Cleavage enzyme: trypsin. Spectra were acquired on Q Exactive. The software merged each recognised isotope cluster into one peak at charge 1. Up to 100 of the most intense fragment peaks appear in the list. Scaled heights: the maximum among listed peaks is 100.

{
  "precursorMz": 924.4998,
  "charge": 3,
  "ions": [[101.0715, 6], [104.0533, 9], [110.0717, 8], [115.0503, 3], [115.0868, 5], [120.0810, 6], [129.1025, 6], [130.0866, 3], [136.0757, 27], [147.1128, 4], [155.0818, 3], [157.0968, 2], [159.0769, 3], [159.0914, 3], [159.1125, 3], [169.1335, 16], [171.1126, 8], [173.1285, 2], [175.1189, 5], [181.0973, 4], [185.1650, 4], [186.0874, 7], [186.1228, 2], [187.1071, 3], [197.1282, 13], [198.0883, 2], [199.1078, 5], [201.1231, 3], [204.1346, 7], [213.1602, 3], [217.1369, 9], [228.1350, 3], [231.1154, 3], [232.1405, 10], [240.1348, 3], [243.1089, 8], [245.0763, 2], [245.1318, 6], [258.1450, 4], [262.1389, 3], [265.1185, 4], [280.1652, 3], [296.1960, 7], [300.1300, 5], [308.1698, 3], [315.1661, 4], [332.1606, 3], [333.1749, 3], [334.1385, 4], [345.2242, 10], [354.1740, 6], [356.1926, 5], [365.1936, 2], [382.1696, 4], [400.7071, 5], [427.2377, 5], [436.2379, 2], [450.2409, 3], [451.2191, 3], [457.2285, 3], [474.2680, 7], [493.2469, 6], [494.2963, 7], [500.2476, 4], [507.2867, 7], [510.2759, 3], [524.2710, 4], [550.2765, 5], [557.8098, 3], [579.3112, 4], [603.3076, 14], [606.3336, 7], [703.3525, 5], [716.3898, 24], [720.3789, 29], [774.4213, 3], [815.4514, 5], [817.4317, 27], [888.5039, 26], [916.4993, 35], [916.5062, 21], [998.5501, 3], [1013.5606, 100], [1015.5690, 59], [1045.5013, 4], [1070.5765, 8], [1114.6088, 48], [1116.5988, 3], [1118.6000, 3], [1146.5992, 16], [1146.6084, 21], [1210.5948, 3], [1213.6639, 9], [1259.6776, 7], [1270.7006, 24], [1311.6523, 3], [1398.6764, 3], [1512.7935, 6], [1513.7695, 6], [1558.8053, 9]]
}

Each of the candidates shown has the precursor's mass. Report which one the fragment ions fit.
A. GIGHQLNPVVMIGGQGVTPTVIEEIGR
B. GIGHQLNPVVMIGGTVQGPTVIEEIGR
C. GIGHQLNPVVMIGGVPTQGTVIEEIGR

Choice A (GIGHQLNPVVMIGGQGVTPTVIEEIGR). Ion types: b and y; matched: 27 for A, 24 for B and 21 for C.

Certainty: 0.99
Marked peaks: 1013.5606 is y9 | 1015.5690 is b10 | 1114.6088 is y10 | 916.4993 is b9 | 720.3789 is b7 | 817.4317 is b8 | 888.5039 is a9 | 1270.7006 is y12 | 716.3898 is y6 | 1146.6084 is b11 | 916.5062 is y8 | 169.1335 is PV-CO internal | 603.3076 is y5 | 197.1282 is PV internal | 232.1405 is y2 | 345.2242 is y3 | 217.1369 is MI-CO internal | 1558.8053 is b16 | 104.0533 is imm(M) | 1213.6639 is y11 | 243.1089 is GGQ internal | 171.1126 is b2 | 110.0717 is imm(H) | 296.1960 is PVV internal | 1259.6776 is b12 | 606.3336 is b6 | 186.0874 is GQ internal | 507.2867 is y9(2+) | 474.2680 is y4 | 129.1025 is GV-CO internal | 493.2469 is b5 | 101.0715 is imm(Q) | 245.1318 is MI internal | 1512.7935 is y15 | 300.1300 is GGQG internal | 199.1078 is TP internal | 175.1189 is y1 | 400.7071 is b8-NH3(2+) | 356.1926 is QLN internal | 703.3525 is b7-NH3 | 815.4514 is y7 | 427.2377 is PVVM internal | 185.1650 is VI-CO internal | 181.0973 is TP-H2O internal | 258.1450 is GVT internal | 115.0503 is GG internal | 308.1698 is IGH internal | 557.8098 is y10(2+) | 201.1231 is VT internal | 240.1348 is GVT-H2O internal | 450.2409 is b9-NH3(2+) | 228.1350 is b3 | 998.5501 is b10-NH3 | 231.1154 is VM internal | 213.1602 is VI internal | 365.1936 is b4 | 157.0968 is GV internal | 173.1285 is VT-CO internal